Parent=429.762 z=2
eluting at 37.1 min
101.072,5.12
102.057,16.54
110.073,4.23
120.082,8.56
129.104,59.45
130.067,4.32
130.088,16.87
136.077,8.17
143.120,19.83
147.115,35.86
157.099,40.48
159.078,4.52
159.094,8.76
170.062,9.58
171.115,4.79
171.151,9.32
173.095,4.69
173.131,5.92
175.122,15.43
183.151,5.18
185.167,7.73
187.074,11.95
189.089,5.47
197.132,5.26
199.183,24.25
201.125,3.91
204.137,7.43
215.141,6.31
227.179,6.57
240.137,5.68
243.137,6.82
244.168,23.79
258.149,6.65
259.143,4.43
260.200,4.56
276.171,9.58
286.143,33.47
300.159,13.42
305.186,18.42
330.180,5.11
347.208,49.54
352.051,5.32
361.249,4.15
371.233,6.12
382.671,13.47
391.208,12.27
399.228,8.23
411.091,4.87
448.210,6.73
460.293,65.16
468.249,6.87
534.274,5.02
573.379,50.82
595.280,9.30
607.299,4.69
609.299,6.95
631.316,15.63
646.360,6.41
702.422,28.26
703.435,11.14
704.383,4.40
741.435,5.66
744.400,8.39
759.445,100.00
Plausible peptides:
- VGELIATR: 0.99
Modified residues: none; Chemical formula: C37H67N11O12; Calculated mass: 857.4971 Da; Backbone bonds with an ion: 7 of 7; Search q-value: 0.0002; Source protein: Large ribosomal subunit protein uL18 (rplR, A0AB35FZT6); Residues: 74-81; Taxon: Leuconostoc gelidum
Assigned peaks: 102.057 (immonium E), 129.104 (a2), 157.099 (b2), 159.078 (GE-28 internal), 173.095 (AT internal), 175.122 (y1), 187.074 (GE internal), 199.183 (LI-28 internal), 215.141 (EL-28 internal), 227.179 (LI internal), 243.137 (EL internal), 258.149 (a3), 259.143 (y2-17), 276.171 (y2), 286.143 (b3), 300.159 (GEL internal), 330.180 (y3-17), 347.208 (y3), 371.233 (a4), 399.228 (b4), 460.293 (y4), 573.379 (y5), 702.422 (y6), 741.435 (y7-18), 759.445 (y7)

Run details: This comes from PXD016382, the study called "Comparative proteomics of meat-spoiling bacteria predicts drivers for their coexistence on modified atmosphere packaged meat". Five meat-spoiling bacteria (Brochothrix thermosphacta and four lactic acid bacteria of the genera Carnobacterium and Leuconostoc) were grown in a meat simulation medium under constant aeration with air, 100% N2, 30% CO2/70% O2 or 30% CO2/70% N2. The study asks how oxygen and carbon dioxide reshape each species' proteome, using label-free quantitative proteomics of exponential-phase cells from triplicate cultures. Sample details: material: bacterial cells; medium: meat simulation medium; time: exponential growth phase. The protease used was trypsin. Precursors were fragmented using HCD; instrument: Q Exactive HF-X.